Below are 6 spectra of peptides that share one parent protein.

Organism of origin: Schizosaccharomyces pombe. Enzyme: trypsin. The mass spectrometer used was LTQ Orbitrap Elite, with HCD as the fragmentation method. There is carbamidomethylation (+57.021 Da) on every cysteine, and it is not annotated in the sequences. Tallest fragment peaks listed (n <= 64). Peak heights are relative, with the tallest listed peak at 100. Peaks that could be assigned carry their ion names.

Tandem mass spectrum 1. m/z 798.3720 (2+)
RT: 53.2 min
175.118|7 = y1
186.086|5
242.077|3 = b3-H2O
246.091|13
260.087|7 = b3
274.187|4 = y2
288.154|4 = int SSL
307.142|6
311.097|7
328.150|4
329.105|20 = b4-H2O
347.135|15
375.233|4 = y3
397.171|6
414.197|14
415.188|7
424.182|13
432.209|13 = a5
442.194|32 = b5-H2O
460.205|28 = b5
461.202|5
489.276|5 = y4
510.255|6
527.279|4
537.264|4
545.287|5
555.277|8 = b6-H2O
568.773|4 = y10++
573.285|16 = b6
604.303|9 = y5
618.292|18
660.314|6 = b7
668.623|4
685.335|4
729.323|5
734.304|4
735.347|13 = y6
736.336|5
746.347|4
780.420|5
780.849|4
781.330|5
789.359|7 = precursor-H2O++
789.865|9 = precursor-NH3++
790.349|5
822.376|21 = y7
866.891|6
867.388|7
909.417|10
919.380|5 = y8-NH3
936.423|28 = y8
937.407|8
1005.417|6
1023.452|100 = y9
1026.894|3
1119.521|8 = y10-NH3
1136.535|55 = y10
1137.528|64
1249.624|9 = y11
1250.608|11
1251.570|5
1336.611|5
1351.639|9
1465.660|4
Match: DGSSLLSNSMDNTVR
Match confidence: very strong

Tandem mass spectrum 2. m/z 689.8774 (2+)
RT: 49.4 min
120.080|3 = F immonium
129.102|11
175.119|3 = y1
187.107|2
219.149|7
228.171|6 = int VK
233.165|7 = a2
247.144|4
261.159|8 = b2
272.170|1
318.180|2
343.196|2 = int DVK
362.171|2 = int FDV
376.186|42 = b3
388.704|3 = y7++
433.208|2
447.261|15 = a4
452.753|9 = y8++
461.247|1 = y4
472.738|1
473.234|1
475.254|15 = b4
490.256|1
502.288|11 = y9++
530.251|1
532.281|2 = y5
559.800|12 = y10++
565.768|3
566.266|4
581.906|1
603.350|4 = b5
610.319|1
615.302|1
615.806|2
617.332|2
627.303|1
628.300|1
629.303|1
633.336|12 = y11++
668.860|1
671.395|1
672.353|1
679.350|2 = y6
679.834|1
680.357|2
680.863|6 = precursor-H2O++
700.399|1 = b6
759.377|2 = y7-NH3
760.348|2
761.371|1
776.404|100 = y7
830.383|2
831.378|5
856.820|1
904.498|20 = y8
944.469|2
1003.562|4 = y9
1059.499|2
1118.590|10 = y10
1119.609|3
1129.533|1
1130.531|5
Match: IFDVKPFASAQR
Match confidence: very strong

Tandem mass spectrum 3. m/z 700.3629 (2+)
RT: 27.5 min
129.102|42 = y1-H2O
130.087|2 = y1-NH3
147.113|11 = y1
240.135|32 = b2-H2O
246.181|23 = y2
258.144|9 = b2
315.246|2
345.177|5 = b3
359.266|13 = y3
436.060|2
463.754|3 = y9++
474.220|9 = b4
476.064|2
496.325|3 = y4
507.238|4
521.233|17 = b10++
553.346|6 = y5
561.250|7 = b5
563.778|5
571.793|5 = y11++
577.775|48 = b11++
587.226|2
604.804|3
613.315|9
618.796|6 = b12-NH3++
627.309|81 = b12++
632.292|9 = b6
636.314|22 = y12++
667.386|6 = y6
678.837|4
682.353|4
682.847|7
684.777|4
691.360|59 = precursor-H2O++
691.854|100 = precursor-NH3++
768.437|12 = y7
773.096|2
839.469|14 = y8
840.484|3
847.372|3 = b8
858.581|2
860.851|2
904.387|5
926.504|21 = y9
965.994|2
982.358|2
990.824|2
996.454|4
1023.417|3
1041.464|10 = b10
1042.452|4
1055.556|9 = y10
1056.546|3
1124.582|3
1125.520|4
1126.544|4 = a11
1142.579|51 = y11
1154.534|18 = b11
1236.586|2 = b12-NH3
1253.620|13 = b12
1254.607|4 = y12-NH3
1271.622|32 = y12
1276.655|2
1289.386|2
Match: KESESATNGHLVK
Match confidence: very strong

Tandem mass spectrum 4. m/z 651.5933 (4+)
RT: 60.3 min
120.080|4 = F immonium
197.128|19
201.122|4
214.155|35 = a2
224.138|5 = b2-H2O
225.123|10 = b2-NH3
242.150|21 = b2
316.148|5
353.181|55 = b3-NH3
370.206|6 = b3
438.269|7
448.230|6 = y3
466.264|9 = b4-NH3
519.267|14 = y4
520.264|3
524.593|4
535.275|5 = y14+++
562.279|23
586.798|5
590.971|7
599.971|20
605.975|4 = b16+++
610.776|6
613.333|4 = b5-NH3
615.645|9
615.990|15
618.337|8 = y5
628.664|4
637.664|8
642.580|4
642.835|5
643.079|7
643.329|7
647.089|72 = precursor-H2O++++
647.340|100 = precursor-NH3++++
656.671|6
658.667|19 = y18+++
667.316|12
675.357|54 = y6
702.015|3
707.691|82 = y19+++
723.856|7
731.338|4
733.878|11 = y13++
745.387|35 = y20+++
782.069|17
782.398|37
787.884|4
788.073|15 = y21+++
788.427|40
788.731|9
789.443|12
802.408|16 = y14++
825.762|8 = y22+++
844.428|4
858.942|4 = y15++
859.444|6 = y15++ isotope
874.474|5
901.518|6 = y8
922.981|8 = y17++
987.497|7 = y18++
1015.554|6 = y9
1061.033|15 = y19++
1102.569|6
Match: QLQIFEGAIHGQEHNLLGVAWSR
Match confidence: very strong

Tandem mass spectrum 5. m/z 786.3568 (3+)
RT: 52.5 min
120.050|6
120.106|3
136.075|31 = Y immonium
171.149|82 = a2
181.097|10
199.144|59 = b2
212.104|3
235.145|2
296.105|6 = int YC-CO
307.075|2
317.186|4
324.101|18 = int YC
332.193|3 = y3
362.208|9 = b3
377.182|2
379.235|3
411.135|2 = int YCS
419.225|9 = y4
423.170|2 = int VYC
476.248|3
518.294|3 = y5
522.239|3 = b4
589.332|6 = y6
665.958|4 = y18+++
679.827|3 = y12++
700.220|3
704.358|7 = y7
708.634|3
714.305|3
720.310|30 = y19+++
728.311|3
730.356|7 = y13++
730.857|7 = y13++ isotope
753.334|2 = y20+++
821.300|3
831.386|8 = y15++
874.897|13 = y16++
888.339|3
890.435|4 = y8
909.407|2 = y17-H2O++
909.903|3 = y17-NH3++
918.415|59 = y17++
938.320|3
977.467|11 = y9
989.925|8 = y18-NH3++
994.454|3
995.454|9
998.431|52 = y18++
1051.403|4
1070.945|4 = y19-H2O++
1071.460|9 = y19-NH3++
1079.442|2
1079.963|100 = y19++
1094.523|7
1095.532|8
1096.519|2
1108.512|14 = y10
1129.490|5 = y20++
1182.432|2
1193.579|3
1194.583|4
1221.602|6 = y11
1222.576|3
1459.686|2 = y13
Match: VVYCSSSDTHLMSWDAVSGQK
Match confidence: very strong

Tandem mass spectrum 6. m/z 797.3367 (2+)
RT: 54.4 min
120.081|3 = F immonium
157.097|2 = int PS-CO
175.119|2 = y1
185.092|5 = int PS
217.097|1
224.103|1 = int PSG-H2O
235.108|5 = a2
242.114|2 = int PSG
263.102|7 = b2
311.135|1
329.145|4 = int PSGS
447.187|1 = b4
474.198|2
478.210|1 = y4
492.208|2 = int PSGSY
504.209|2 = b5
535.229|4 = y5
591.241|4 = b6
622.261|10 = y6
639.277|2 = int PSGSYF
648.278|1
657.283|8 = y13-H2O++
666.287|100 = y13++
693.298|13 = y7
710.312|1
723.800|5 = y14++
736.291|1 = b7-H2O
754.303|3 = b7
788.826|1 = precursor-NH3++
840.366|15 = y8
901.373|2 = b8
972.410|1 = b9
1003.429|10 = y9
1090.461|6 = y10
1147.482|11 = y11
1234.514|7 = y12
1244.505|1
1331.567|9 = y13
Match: FDPSGSYFASGGMDR
Match confidence: very strong

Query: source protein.
Pre-mRNA-splicing factor cwf17 (cwf17, O94620).

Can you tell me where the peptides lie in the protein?
KESESATNGHLVK (5-17), FDPSGSYFASGGMDR (58-72), VVYCSSSDTHLMSWDAVSGQK (107-127), DGSSLLSNSMDNTVR (230-244), IFDVKPFASAQR (245-256), QLQIFEGAIHGQEHNLLGVAWSR (257-279).

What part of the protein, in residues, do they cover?
29% coverage, from 99 of 340 residues.